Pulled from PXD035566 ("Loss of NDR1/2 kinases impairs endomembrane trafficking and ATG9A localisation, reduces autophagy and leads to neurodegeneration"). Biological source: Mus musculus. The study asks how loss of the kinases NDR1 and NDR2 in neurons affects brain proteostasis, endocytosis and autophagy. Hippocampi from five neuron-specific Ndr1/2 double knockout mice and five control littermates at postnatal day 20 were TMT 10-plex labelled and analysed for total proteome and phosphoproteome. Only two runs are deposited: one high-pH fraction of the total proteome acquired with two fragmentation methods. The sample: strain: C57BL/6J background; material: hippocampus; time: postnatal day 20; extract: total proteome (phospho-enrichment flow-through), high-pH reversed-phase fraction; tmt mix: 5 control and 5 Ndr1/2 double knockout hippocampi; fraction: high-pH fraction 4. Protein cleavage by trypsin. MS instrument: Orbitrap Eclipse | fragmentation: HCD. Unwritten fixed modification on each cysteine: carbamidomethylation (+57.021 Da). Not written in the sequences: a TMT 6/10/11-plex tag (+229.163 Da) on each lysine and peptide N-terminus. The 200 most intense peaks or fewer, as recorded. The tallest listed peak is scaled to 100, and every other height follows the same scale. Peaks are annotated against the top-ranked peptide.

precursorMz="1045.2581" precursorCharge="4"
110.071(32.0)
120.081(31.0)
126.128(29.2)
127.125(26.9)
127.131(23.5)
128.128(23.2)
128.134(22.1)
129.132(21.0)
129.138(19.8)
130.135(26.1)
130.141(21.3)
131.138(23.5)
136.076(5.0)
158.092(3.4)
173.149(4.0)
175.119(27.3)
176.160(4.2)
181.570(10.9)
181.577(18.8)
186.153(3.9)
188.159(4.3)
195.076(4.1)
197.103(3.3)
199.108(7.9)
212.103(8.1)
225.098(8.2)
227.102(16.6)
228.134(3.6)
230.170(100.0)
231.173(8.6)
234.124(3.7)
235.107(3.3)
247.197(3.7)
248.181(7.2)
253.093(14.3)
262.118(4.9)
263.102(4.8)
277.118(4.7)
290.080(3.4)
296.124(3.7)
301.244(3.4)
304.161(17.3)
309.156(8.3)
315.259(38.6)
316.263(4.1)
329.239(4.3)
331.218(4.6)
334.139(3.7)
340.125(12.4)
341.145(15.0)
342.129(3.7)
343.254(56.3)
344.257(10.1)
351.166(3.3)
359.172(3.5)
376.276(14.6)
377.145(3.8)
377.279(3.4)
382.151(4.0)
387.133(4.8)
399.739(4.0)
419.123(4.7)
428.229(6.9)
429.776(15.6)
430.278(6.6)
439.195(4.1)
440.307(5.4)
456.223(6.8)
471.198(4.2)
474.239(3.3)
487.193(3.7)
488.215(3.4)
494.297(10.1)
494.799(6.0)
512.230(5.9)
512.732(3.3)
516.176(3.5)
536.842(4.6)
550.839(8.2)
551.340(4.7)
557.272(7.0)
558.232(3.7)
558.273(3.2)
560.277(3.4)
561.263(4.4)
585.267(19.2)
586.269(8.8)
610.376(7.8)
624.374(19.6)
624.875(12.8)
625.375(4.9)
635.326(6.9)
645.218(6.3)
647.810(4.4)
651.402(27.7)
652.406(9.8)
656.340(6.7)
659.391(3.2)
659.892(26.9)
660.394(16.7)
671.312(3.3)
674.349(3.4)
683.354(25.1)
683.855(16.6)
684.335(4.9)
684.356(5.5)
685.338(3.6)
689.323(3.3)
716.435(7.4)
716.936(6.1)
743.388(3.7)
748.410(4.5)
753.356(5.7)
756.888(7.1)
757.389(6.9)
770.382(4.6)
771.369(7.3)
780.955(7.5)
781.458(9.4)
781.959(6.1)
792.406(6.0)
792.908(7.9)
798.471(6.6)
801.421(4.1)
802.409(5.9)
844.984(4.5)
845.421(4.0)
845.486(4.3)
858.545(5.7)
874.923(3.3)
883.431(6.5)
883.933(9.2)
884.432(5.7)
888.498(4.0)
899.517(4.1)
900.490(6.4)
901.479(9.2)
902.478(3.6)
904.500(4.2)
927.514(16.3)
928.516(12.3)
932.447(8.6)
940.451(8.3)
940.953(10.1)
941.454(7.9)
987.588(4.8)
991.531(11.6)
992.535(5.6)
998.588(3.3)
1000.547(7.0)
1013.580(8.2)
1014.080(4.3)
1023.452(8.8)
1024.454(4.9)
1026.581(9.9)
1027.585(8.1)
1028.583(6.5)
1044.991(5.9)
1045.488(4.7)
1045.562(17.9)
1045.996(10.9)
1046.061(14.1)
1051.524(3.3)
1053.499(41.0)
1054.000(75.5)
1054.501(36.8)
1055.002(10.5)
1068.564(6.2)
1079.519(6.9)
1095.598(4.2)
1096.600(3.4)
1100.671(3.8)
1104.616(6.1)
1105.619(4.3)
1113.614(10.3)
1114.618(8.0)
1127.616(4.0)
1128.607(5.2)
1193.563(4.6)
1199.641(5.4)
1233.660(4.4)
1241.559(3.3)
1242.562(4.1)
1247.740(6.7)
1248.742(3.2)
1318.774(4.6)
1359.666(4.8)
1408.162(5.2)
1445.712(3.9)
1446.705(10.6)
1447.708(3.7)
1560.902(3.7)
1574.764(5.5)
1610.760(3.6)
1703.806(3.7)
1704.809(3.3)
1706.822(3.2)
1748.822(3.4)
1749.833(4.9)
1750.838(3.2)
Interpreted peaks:
ion	m/z
y1	175.119
y2	331.218
y13^2	770.382
y15^2	883.431
y16^2	940.451
y18^2	1053.499
y21^2	1241.559
b1	343.254
b2	440.307
b4	651.402
b5	798.471
b6	927.514
b7	1026.581
b8	1113.614
b10^2	683.354
b11^2	756.888
b12^2	792.406
y1-NH3	158.092
y5-NH3	635.326
y6-NH3	748.410
y8-NH3	904.500
y9-NH3	991.531
y10-NH3	1104.616
y15-NH3	1748.822
y15-NH3^2	874.923
b8-H2O	1095.598
b10-H2O^2	674.349
a1	315.259
a6	899.517
a7	998.588
int PPN	309.156
int DFA	334.139
int SHD	340.125
int PEN	341.145
int DPE	342.129
int PNF	359.172
int NFD	377.145
int PEC	387.133
int ECE	419.123
int VSHD	439.195
int PPNF	456.223
int HDFA	471.198
int SHDF	487.193
int PNFE	488.215
int PECE	516.176
int PPNFE	585.267
int PECEE	645.218
int PPNFEV	684.335
imm. H	110.071
imm. F	120.081
imm. Y	136.076
intact tag	230.170
reporter ion	126.128
reporter ion	127.125
reporter ion	127.131
reporter ion	128.128
reporter ion	128.134
reporter ion	129.132
reporter ion	129.138
reporter ion	130.135
reporter ion	130.141
reporter ion	131.138
intact tag iso1	231.173
a1 iso1	316.263
b1 iso1	344.257
int PPNFE iso1	586.269
b4 iso1	652.406
b10^2 iso1	683.855
b10^2 iso2	684.356
int PPNFEV iso1	685.338
b11^2 iso1	757.389
b12^2 iso1	792.908
y15^2 iso1	883.933
y15^2 iso2	884.432
b6 iso1	928.516
y16^2 iso1	940.953
y16^2 iso2	941.454
y9-NH3 iso1	992.535
b7 iso1	1027.585
b7 iso2	1028.583
y18^2 iso1	1054.000
y18^2 iso2	1054.501
y18^2 iso3	1055.002
b8-H2O iso1	1096.600
y10-NH3 iso1	1105.619
b8 iso1	1114.618
y15-NH3 iso1	1749.833
y15-NH3 iso2	1750.838
Peptide call: IPPNFEVSHDFAINFDPENPECEEISGVIASYRR
Est. probability: 90%
Chemical formula: C183[13C]4H278N47[15N]O59S | Theoretical neutral mass: 4177.0054 Da | Error: -0.5 ppm | Explained intensity: 62% | Bonds covered: 17 of 33 | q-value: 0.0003 | Protein: Copine-6 (Cpne6, Q9Z140) | Protein's organism: Mus musculus | Order taken from the database: P3-N4, H9-D10, N14-D16, P17-E18, P20-E21, C22-Y32